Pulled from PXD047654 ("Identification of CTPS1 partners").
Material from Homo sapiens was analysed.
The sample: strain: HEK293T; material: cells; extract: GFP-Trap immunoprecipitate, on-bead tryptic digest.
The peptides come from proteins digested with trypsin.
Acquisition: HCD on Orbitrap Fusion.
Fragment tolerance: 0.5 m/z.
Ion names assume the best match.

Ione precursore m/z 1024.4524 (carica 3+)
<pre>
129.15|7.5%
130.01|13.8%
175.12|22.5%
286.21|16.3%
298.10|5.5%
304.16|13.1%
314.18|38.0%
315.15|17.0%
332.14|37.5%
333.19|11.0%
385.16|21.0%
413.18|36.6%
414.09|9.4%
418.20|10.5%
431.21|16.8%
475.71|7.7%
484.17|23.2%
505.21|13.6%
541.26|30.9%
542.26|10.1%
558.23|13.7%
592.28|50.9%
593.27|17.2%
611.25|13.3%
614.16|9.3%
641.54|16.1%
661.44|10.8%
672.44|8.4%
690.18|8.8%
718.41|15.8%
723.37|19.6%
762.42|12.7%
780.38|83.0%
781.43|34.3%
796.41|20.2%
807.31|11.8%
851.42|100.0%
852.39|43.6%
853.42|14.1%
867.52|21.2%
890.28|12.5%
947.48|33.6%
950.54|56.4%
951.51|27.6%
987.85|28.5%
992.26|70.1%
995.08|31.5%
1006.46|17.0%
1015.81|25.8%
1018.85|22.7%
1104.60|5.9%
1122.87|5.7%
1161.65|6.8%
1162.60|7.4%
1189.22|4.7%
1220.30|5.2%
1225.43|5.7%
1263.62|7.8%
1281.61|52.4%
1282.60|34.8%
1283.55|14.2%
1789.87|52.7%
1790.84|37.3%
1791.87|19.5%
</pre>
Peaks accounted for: no ion series assigned
Interpretation: none found